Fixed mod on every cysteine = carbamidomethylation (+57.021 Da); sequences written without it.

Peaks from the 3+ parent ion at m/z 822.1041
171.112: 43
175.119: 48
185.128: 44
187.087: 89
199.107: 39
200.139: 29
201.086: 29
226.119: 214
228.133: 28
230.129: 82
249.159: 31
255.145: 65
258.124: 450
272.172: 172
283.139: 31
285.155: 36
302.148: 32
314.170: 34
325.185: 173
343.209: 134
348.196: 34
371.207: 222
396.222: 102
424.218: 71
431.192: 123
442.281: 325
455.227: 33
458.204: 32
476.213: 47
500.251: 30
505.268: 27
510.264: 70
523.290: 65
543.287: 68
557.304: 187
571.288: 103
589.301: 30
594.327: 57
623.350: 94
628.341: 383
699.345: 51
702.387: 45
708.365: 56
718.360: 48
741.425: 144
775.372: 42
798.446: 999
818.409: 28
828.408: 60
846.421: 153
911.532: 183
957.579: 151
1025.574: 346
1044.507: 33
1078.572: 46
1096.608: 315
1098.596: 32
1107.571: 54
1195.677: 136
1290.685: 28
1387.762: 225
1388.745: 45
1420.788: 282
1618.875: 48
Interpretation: AWLAEFGAPTPQVANLGIADVAPR, probability 0.99
PTMs: none | Theoretical neutral mass: 2463.2910 Da | Error: -0.2 ppm | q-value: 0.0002 | Protein match: CMP/dCMP-type deaminase domain-containing protein (BJF96_g6986, A0A2J8FAU8) | Species: Verticillium dahliae
Fragment matches:
171.112: 43 <internal VA>
175.119: 48 <y1+>
185.128: 44 <internal LA>
187.087: 89 <none>
199.107: 39 <internal PT>
200.139: 29 <internal QV-CO>
201.086: 29 <internal AE>
226.119: 214 <internal PQ>
228.133: 28 <internal QV>
230.129: 82 <a2+>
249.159: 31 <none>
255.145: 65 <y2-NH3+>
258.124: 450 <b2+>
272.172: 172 <y2+>
283.139: 31 <none>
285.155: 36 <internal VAN>
302.148: 32 <none>
314.170: 34 <internal LAE>
325.185: 173 <internal PQV>
343.209: 134 <y3+>
348.196: 34 <none>
371.207: 222 <b3+>
396.222: 102 <internal PQVA>
424.218: 71 <internal PTPQ>
431.192: 123 <none>
442.281: 325 <y4+>
455.227: 33 <none>
458.204: 32 <none>
476.213: 47 <none>
500.251: 30 <internal WLAE>
505.268: 27 <none>
510.264: 70 <internal PQVAN>
523.290: 65 <internal PTPQV>
543.287: 68 <none>
557.304: 187 <y5+>
571.288: 103 <b5+>
589.301: 30 <none>
594.327: 57 <internal PTPQVA>
623.350: 94 <internal PQVANL>
628.341: 383 <y6+>
699.345: 51 <none>
702.387: 45 <y14-NH3++>
708.365: 56 <none>
718.360: 48 <b6+>
741.425: 144 <y7+>
775.372: 42 <b7+>
798.446: 999 <y8+>
818.409: 28 <none>
828.408: 60 <b8-H2O+>
846.421: 153 <b8+>
911.532: 183 <y9+>
957.579: 151 <none>
1025.574: 346 <y10+>
1044.507: 33 <b10+>
1078.572: 46 <none>
1096.608: 315 <y11+>
1098.596: 32 <none>
1107.571: 54 <none>
1195.677: 136 <y12+>
1290.685: 28 <none>
1387.762: 225 <none>
1388.745: 45 <none>
1420.788: 282 <y14+>
1618.875: 48 <none>

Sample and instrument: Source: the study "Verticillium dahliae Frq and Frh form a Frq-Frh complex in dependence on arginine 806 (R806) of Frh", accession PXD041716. Taxon: Verticillium dahliae JR2. The sample: strain: JR2; material: mycelium; medium: simulated xylem medium; time: 2 days; extract: GFP pull-down eluate. Peptides were produced with trypsin as the protease. Which instrument? Q Exactive HF. Fragments with a clear isotope pattern were recalculated as singly charged ions.